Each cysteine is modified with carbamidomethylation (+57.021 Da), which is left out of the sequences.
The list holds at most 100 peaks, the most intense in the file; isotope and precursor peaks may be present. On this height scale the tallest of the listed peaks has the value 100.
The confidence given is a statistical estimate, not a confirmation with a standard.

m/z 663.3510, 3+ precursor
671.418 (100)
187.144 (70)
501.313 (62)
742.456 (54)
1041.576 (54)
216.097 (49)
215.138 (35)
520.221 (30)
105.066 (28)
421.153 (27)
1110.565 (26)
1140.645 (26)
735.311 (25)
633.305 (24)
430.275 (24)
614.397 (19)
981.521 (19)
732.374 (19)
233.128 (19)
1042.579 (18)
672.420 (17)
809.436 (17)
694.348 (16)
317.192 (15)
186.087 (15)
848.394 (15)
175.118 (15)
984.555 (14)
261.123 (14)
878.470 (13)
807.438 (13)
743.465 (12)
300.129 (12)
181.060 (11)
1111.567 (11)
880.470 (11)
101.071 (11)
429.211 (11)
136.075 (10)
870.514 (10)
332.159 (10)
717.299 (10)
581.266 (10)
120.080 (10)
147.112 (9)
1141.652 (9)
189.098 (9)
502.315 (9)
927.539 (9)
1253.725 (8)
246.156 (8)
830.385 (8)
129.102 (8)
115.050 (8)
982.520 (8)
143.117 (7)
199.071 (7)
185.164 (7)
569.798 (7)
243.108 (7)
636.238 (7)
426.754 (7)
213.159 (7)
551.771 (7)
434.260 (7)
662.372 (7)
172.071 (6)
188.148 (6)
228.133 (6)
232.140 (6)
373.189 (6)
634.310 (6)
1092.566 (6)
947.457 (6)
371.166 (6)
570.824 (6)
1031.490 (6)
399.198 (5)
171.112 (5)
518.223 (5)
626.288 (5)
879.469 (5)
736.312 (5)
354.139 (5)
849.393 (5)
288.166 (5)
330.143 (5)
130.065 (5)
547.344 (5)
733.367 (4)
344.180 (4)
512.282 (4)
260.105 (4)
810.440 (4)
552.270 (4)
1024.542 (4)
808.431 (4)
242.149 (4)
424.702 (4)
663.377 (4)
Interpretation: SQPYCVIVGGGQAGIALAAR 99%
Modified residues: only the fixed ones; Molecular formula: C86H142N26O26S; Error: +0.1 ppm; Intensity explained: 64%; Protein: indole-3-pyruvate monooxygenase (Mp_6g01420, A0AAF6BME2); Residues: 171-190; Species: Marchantia polymorpha; Precursor neutral mass: 1987.031 Da
Peak identities: {"101.071": "Imm-Q", "115.050": "GG internal", "136.075": "Imm-Y", "143.117": "GI-CO internal", "171.112": "GI internal", "172.071": "GGG internal", "175.118": "y1", "185.164": "VI-CO internal", "186.087": "GQ internal", "199.071": "b2-NH3", "213.159": "VI internal", "216.097": "b2", "233.128": "PY-CO internal", "242.149": "AGI internal", "243.108": "GGQ internal", "246.156": "y2", "260.105": "CV internal", "261.123": "PY internal", "300.129": "GGGQ internal", "317.192": "y3", "373.189": "CVI internal", "421.153": "PYC internal", "430.275": "y4", "501.313": "y5", "502.315": "y5 M+1", "520.221": "PYCV internal", "570.824": "y13(2+)", "614.397": "y6", "633.305": "PYCVI internal", "634.310": "PYCVI internal M+1", "636.238": "b5", "671.418": "y7", "672.420": "y7 M+1", "717.299": "b6-H2O", "732.374": "PYCVIV internal", "735.311": "b6", "736.312": "b6 M+1", "742.456": "y8", "743.465": "y8 M+1", "830.385": "b7-H2O", "848.394": "b7", "849.393": "b7 M+1", "870.514": "y9", "927.539": "y10", "947.457": "b8", "984.555": "y11", "1024.542": "y12-NH3", "1041.576": "y12", "1042.579": "y12 M+1", "1140.645": "y13", "1141.652": "y13 M+1", "1253.725": "y14"}
Probably co-isolated: ADPYAIISFDGR (2+, m/z 662.83): y2 232.140, b5 518.223, y5 581.266, y6 694.348, y7 807.438, y8 878.470

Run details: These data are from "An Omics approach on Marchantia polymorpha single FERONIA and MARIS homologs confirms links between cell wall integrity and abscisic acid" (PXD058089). The sample derives from Marchantia polymorpha. Digestion protease: trypsin. Instrument: Q Exactive Plus, HCD.